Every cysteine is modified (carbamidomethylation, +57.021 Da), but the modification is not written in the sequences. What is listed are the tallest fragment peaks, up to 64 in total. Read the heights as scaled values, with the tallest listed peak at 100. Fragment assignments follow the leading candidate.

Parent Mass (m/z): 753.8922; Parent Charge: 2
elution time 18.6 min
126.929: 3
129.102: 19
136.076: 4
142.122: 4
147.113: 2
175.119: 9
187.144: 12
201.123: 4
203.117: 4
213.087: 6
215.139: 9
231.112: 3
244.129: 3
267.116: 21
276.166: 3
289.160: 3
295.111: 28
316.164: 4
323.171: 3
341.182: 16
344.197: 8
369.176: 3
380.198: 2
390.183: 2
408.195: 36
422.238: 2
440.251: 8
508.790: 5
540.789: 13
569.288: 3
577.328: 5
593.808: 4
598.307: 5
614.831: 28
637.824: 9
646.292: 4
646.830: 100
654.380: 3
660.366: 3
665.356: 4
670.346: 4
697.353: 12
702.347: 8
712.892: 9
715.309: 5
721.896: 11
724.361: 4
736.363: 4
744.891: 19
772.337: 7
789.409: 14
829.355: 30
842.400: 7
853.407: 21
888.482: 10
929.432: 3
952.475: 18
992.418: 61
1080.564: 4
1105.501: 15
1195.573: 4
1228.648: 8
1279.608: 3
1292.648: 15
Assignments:
646.830 y11²⁺
614.831 y11-CH4SO²⁺
853.407 y7
744.891 p-H2O²⁺
952.475 y8
341.182 int PDK
1292.648 y11
789.409 y7-CH4SO
540.789 y9²⁺
697.353 y12²⁺
187.144 a2
721.896 p-CH4SO²⁺
888.482 y8-CH4SO
175.119 y1
637.824 y11-H2O²⁺
215.139 b2
1228.648 y11-CH4SO
440.251 int PDKV
598.307 y10²⁺
508.790 y9-CH4SO²⁺
577.328 y5
724.361 y6
665.356 y12-CH4SO²⁺
1080.564 y9
569.288 int PDKVE
276.166 y2
654.380 b6
660.366 y6-CH4SO
Ranked matches:
1. LTPDKVEM[Oxidation]STLTR (0.99)
Modified residues: oxidation on M8 | Chemical formula: C63H111N17O23S | Monoisotopic mass: 1505.7759 Da | Error: -4.0 ppm | Explained intensity: 53% | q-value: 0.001 | Protein: Proteasome subunit alpha type (Psma4, A0A2B4RI26) | Location: 206-218 | Species: Stylophora pistillata | Neutral mass: 1505.770 Da | Order taken from the database: S9-L11

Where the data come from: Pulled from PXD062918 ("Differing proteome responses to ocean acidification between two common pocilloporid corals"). Organism of origin: Stylophora pistillata. Sample details: material: whole body tissue; treatment: seawater pCO2 ~940 ppm; time: 62 days; medium: seawater at 28 C; method: Q Exactive HF, label-free. Digestion protease: trypsin. Fragmentation mode: HCD.